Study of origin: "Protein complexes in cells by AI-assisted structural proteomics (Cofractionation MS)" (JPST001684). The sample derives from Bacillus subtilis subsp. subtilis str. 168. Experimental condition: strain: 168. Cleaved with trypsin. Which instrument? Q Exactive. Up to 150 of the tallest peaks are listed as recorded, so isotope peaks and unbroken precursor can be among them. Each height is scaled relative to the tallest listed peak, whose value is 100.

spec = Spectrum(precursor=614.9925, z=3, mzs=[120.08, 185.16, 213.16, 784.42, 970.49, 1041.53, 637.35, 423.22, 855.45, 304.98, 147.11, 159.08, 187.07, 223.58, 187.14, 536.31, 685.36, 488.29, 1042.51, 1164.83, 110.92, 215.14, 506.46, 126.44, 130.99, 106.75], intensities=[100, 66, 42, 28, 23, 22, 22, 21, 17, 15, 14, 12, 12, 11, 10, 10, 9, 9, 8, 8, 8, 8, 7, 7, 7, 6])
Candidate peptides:
- VLAGFAGSVADAFTLFEK, very high, 99%
Modified residues: none | Calculated monoisotopic mass: 1841.9564 Da | Mass error: -0.4 ppm | Source protein: ATP-dependent protease subunit ClpQ (clpQ, P39070) | Position in protein: 49-66 | Precursor neutral mass: 1841.956 Da
Fragment ions: 120.08 immonium F, 147.11 y(1), 159.08 internal-AD-CO, 185.16 a(2), 187.07 internal-AD, 187.14 internal-TL-CO, 213.16 b(2), 215.14 internal-TL, 423.22 y(3), 488.29 b(5), 536.31 y(4), 637.35 y(5), 685.36 b(8)-H2O, 784.42 y(6), 970.49 y(8), 1041.53 y(9)